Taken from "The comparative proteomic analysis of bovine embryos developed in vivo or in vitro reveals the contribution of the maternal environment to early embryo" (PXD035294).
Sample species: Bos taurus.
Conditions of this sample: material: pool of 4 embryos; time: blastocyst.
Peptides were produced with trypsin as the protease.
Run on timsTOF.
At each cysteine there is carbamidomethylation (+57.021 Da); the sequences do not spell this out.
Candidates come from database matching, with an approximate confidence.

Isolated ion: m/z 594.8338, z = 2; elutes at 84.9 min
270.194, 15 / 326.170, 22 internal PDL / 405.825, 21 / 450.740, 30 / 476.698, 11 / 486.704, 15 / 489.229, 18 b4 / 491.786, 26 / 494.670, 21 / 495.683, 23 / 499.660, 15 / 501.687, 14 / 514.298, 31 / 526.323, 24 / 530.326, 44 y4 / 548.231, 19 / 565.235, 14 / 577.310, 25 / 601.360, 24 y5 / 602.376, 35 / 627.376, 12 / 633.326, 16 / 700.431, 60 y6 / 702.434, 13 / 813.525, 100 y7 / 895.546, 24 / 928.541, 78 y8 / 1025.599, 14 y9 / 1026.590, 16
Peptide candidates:
1. YPDLVAELLR (near certain)
Modifications: none
Calculated mass: 1187.6550 Da
Explained intensity: 46%
Cleavages seen: 6 of 9
Source protein: Dipeptidase 1 (DPEP1, Q3SZM7)
Residues: 321-330
Neutral mass: 1187.653 Da